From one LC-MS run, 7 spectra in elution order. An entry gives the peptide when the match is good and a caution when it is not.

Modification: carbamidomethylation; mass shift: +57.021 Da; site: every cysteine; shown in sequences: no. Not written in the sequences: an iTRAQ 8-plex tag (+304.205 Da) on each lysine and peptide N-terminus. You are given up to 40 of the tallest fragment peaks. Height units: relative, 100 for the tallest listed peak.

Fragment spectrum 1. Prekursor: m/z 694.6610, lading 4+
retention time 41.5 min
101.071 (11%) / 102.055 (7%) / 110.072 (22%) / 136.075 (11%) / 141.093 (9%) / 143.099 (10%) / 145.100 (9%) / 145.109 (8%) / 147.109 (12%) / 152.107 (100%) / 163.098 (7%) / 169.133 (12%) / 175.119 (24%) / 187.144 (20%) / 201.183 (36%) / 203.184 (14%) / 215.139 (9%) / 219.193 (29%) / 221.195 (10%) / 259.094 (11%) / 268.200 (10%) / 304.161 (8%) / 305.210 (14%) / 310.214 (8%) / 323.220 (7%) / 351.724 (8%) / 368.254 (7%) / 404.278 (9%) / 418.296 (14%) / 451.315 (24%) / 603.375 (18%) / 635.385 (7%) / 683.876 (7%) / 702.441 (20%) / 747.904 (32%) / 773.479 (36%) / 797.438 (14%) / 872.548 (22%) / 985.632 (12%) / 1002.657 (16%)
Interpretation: LAGGVAVIKVGAATETEM[+15.9949]K isolated at M+2
Assignment confidence: very likely
Next best: -
Chemical formula: C101[13C]21H213N30[15N]3O36S
Protein match: Chaperonin GroEL (groEL1, B0JUI2)
Stretches of unproven order: A2-G4, K9-M18
Fragment assignments:
101.071 (11%) ? / 102.055 (7%) imm. E / 110.072 (22%) ? / 136.075 (11%) ? / 141.093 (9%) ? / 143.099 (10%) ? / 145.100 (9%) ? / 145.109 (8%) ? / 147.109 (12%) ? / 152.107 (100%) ? / 163.098 (7%) ? / 169.133 (12%) ? / 175.119 (24%) ? / 187.144 (20%) ? / 201.183 (36%) ? / 203.184 (14%) ? / 215.139 (9%) ? / 219.193 (29%) ? / 221.195 (10%) ? / 259.094 (11%) ? / 268.200 (10%) ? / 304.161 (8%) ? / 305.210 (14%) cleaved tag / 310.214 (8%) ? / 323.220 (7%) ? / 351.724 (8%) ? / 368.254 (7%) ? / 404.278 (9%) ? / 418.296 (14%) b1 / 451.315 (24%) y1 / 603.375 (18%) b4 / 635.385 (7%) ? / 683.876 (7%) ? / 702.441 (20%) b5 / 747.904 (32%) ? / 773.479 (36%) b6 / 797.438 (14%) ? / 872.548 (22%) b7 / 985.632 (12%) b8 / 1002.657 (16%) ?

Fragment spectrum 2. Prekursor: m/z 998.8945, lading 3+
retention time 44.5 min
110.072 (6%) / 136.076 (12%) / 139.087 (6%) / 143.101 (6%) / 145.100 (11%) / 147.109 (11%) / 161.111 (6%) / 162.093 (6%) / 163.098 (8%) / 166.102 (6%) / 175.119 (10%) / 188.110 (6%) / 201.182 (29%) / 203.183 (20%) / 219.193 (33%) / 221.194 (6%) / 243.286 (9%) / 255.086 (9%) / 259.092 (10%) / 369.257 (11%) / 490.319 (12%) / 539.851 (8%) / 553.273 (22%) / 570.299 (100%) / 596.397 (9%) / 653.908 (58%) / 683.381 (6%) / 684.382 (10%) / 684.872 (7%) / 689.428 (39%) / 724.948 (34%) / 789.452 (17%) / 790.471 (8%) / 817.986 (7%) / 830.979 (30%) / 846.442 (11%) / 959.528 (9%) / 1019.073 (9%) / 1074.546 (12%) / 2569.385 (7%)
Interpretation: KLEVLDAAETLQDLYIPPSNR isolated at M+1
Assignment confidence: very likely
Next best: -
Chemical formula: C120[13C]14H221N33[15N]2O41
Protein match: Plasmid maintenance system killer (MAE_38920, B0JPZ0)
Stretches of unproven order: L2-E3, T10-Q12, P17-N20
Fragment assignments:
110.072 (6%) ? / 136.076 (12%) imm. Y / 139.087 (6%) ? / 143.101 (6%) ? / 145.100 (11%) ? / 147.109 (11%) ? / 161.111 (6%) ? / 162.093 (6%) ? / 163.098 (8%) ? / 166.102 (6%) ? / 175.119 (10%) y1 / 188.110 (6%) ? / 201.182 (29%) ? / 203.183 (20%) ? / 219.193 (33%) ? / 221.194 (6%) ? / 243.286 (9%) ? / 255.086 (9%) ? / 259.092 (10%) ? / 369.257 (11%) b1^2 / 490.319 (12%) b3^2 / 539.851 (8%) b4^2 / 553.273 (22%) y5-NH3 / 570.299 (100%) y5 / 596.397 (9%) b5^2 / 653.908 (58%) b6^2 / 683.381 (6%) y6 / 684.382 (10%) y6 iso1 / 684.872 (7%) ? / 689.428 (39%) b7^2 / 724.948 (34%) b8^2 / 789.452 (17%) b9^2 / 790.471 (8%) ? / 817.986 (7%) ? / 830.979 (30%) b10-H2O^2 / 846.442 (11%) y7 / 959.528 (9%) y8 / 1019.073 (9%) ? / 1074.546 (12%) y9 / 2569.385 (7%) ?

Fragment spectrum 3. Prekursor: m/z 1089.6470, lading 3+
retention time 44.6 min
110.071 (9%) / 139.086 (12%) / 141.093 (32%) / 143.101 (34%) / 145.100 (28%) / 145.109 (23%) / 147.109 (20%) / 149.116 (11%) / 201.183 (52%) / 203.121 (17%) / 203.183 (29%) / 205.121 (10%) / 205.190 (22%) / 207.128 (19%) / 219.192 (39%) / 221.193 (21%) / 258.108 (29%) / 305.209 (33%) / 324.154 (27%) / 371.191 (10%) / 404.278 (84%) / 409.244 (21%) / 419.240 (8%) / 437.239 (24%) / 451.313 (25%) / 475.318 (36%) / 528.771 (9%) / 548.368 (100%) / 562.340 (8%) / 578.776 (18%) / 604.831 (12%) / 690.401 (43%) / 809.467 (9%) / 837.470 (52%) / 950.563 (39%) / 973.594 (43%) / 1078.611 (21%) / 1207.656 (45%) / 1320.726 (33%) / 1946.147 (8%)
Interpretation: VASQFLQELPPELLTSN[+0.9840]LKPK isolated at M+1
Assignment confidence: likely
Next best: VASQFLQELPPELLTSNLKPK isolated at M+2 - long shot
The 1 Da shift has two readings: isotope or deamidation.
Protein match: ATP-dependent DNA helicase (pcrA, B0JUH2)
Fragment assignments for the first candidate:
110.071 (9%) ? / 139.086 (12%) ? / 141.093 (32%) ? / 143.101 (34%) ? / 145.100 (28%) ? / 145.109 (23%) ? / 147.109 (20%) ? / 149.116 (11%) ? / 201.183 (52%) ? / 203.121 (17%) ? / 203.183 (29%) ? / 205.121 (10%) ? / 205.190 (22%) ? / 207.128 (19%) ? / 219.192 (39%) ? / 221.193 (21%) ? / 258.108 (29%) internal QE / 305.209 (33%) cleaved tag / 324.154 (27%) internal PPE / 371.191 (10%) internal LQE / 404.278 (84%) b1 / 409.244 (21%) ? / 419.240 (8%) ? / 437.239 (24%) internal ELPP / 451.313 (25%) y1 / 475.318 (36%) b2 / 528.771 (9%) ? / 548.368 (100%) y2 / 562.340 (8%) b3 / 578.776 (18%) ? / 604.831 (12%) ? / 690.401 (43%) b4 / 809.467 (9%) ? / 837.470 (52%) b5 / 950.563 (39%) b6 / 973.594 (43%) y12^2 / 1078.611 (21%) b7 / 1207.656 (45%) b8 / 1320.726 (33%) b9 / 1946.147 (8%) y12

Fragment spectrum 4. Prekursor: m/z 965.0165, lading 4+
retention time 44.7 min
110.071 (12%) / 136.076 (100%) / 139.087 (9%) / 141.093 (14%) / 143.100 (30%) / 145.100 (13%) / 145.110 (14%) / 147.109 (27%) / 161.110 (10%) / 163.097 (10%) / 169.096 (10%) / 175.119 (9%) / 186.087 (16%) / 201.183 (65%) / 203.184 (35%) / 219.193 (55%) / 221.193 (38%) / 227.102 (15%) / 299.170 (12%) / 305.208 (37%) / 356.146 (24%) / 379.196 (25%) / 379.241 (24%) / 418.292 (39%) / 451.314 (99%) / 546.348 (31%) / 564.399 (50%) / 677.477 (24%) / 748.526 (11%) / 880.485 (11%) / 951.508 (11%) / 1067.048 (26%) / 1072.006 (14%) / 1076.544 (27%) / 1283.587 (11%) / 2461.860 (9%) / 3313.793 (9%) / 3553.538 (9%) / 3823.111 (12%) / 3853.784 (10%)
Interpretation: IQGYNAGCDAYLSKPFDPEELEALIK isolated at M+3
Assignment confidence: very likely
Next best: -
Chemical formula: C153[13C]21H273N40[15N]3O52S
Protein match: Two component transcriptional regulator (MAE_17560, B0JW98)
Stretches of unproven order: G3-N5, G7-D9, A10-E22
Fragment assignments:
110.071 (12%) ? / 136.076 (100%) imm. Y / 139.087 (9%) ? / 141.093 (14%) ? / 143.100 (30%) ? / 145.100 (13%) ? / 145.110 (14%) ? / 147.109 (27%) ? / 161.110 (10%) ? / 163.097 (10%) ? / 169.096 (10%) ? / 175.119 (9%) ? / 186.087 (16%) internal QG / 201.183 (65%) ? / 203.184 (35%) ? / 219.193 (55%) ? / 221.193 (38%) ? / 227.102 (15%) internal PE / 299.170 (12%) ? / 305.208 (37%) cleaved tag / 356.146 (24%) ? / 379.196 (25%) ? / 379.241 (24%) ? / 418.292 (39%) b1 / 451.314 (99%) y1 / 546.348 (31%) b2 / 564.399 (50%) y2 / 677.477 (24%) y3 / 748.526 (11%) y4 / 880.485 (11%) b5 / 951.508 (11%) b6 / 1067.048 (26%) b14-NH3^2 / 1072.006 (14%) ? / 1076.544 (27%) ? / 1283.587 (11%) b9 / 2461.860 (9%) ? / 3313.793 (9%) ? / 3553.538 (9%) ? / 3823.111 (12%) ? / 3853.784 (10%) ?

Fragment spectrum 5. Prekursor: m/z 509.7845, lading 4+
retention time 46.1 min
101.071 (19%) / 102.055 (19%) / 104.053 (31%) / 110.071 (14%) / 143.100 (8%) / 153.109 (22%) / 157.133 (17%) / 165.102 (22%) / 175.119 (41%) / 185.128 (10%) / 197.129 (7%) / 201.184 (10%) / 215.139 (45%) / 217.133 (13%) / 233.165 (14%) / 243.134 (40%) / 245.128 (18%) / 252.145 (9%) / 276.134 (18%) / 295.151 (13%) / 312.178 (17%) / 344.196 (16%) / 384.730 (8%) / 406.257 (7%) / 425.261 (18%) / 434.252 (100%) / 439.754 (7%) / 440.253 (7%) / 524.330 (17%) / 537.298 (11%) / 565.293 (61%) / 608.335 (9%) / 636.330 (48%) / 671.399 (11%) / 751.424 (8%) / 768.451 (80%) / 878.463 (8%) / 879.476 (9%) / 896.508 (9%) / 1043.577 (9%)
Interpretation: EMAIELFQPFVIHR isolated at M+2
Assignment confidence: near certain
Next best: -
Chemical formula: C88[13C]7H148N23[15N]O23S
Protein match: DNA-directed RNA polymerase subunit gamma (rpoC1, B0JSN9)
Stretches of unproven order: I4-E5
Fragment assignments:
101.071 (19%) imm. Q / 102.055 (19%) imm. E / 104.053 (31%) imm. M / 110.071 (14%) imm. H / 143.100 (8%) ? / 153.109 (22%) ? / 157.133 (17%) internal AI-CO / 165.102 (22%) ? / 175.119 (41%) y1 / 185.128 (10%) internal AI / 197.129 (7%) ? / 201.184 (10%) ? / 215.139 (45%) internal IE-CO / 217.133 (13%) internal PF-CO / 233.165 (14%) ? / 243.134 (40%) internal IE / 245.128 (18%) internal PF / 252.145 (9%) ? / 276.134 (18%) internal FQ / 295.151 (13%) y2-NH3 / 312.178 (17%) y2 / 344.196 (16%) internal PFV / 384.730 (8%) y6^2 / 406.257 (7%) a1 / 425.261 (18%) y3 / 434.252 (100%) b1 / 439.754 (7%) ? / 440.253 (7%) ? / 524.330 (17%) y4 / 537.298 (11%) a2 / 565.293 (61%) b2 / 608.335 (9%) a3 / 636.330 (48%) b3 / 671.399 (11%) y5 / 751.424 (8%) y6-NH3 / 768.451 (80%) y6 / 878.463 (8%) b5 / 879.476 (9%) y7-NH3 / 896.508 (9%) y7 / 1043.577 (9%) y8

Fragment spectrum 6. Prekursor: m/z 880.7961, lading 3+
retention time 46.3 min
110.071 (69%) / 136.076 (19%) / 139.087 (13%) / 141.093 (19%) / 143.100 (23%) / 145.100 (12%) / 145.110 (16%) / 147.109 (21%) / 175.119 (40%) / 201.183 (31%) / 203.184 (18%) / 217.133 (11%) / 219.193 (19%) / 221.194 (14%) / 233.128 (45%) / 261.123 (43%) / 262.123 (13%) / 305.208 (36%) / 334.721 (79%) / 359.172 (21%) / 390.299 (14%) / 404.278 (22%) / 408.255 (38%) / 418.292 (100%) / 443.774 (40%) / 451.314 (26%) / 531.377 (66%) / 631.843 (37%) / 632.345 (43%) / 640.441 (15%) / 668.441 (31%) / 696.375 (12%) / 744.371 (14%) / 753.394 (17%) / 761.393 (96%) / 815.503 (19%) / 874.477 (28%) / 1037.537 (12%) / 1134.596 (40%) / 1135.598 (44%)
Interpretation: ILHFAFGGDAGNPYLPFNVER isolated at M+2
Assignment confidence: very likely
Next best: ILHFAFGGDAGN[+0.9840]PYLPFNVER isolated at M+1 - long shot
The 1 Da shift has two readings: isotope or deamidation.
Chemical formula: C117[13C]7H180N31[15N]O32
Protein match: 4-alpha-glucanotransferase (MAE_54130, B0JGG9)
Stretches of unproven order: F6-D9, A10-N12, P16-E20
Fragment assignments for the first candidate:
110.071 (69%) imm. H / 136.076 (19%) imm. Y / 139.087 (13%) ? / 141.093 (19%) ? / 143.100 (23%) ? / 145.100 (12%) ? / 145.110 (16%) ? / 147.109 (21%) ? / 175.119 (40%) y1 / 201.183 (31%) ? / 203.184 (18%) ? / 217.133 (11%) ? / 219.193 (19%) ? / 221.194 (14%) ? / 233.128 (45%) internal PY-CO / 261.123 (43%) internal PY / 262.123 (13%) ? / 305.208 (36%) ? / 334.721 (79%) b3^2 / 359.172 (21%) internal PFN / 390.299 (14%) a1 / 404.278 (22%) ? / 408.255 (38%) b4^2 / 418.292 (100%) b1 / 443.774 (40%) b5^2 / 451.314 (26%) ? / 531.377 (66%) b2 / 631.843 (37%) b9^2 / 632.345 (43%) b9^2 iso1 / 640.441 (15%) a3 / 668.441 (31%) b3 / 696.375 (12%) ? / 744.371 (14%) y6-NH3 / 753.394 (17%) ? / 761.393 (96%) y6 / 815.503 (19%) b4 / 874.477 (28%) y7 / 1037.537 (12%) y8 / 1134.596 (40%) y9 / 1135.598 (44%) y9 iso1

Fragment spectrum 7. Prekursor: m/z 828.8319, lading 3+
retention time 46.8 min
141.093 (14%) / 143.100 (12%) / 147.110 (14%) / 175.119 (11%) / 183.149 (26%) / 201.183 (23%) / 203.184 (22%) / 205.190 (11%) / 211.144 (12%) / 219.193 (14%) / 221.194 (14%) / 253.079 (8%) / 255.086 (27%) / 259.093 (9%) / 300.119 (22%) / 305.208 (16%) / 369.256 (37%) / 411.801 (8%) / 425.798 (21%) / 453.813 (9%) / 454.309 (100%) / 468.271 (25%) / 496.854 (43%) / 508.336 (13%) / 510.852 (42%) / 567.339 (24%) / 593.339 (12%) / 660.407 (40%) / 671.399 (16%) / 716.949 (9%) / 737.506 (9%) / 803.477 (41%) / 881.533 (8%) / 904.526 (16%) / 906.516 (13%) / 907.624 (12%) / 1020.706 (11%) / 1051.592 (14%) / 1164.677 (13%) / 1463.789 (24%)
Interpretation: KLGIPSDLFTPIFAISR isolated at M+1
Assignment confidence: near certain
Next best: -
Chemical formula: C103[13C]14H191N27[15N]2O29
Protein match: Citrate synthase (MAE_05230, B0JP34)
Stretches of unproven order: P5-D7, P11-I12, F13-S16
Fragment assignments:
141.093 (14%) ? / 143.100 (12%) ? / 147.110 (14%) ? / 175.119 (11%) y1 / 183.149 (26%) internal IP-CO / 201.183 (23%) ? / 203.184 (22%) ? / 205.190 (11%) ? / 211.144 (12%) internal IP / 219.193 (14%) ? / 221.194 (14%) ? / 253.079 (8%) ? / 255.086 (27%) ? / 259.093 (9%) ? / 300.119 (22%) internal PSD / 305.208 (16%) ? / 369.256 (37%) b1^2 / 411.801 (8%) ? / 425.798 (21%) b2^2 / 453.813 (9%) ? / 454.309 (100%) b3^2 / 468.271 (25%) ? / 496.854 (43%) ? / 508.336 (13%) ? / 510.852 (42%) b4^2 / 567.339 (24%) ? / 593.339 (12%) y5 / 660.407 (40%) b7^2 / 671.399 (16%) ? / 716.949 (9%) b8^2 / 737.506 (9%) b1 / 803.477 (41%) y7 / 881.533 (8%) ? / 904.526 (16%) y8 / 906.516 (13%) ? / 907.624 (12%) b3 / 1020.706 (11%) b4 / 1051.592 (14%) y9 / 1164.677 (13%) y10 / 1463.789 (24%) y13

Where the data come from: The biological material was derived from Microcystis aeruginosa. Cells ground in liquid nitrogen, TCA/acetone precipitation, SDT lysis, FASP trypsin digestion, 8-plex iTRAQ labelling, pooled, SCX fractionation into 15 fractions, C18 nanoLC-MS/MS (60 min) on Q Exactive, positive mode, top-10 HCD. Recorded for this sample: strain: FACHB-905; material: cells; medium: BG-11 with varied phosphorus; time: 7 days; mixed conditions: phosphorus 5.4 mg/L (2 replicates), 0.054 mg/L (3 replicates), 0 mg/L (3 replicates); fraction: SCX fraction 10. Proteins were cut into peptides with trypsin. Peptides were fragmented with HCD and the spectra were recorded on Q Exactive HF.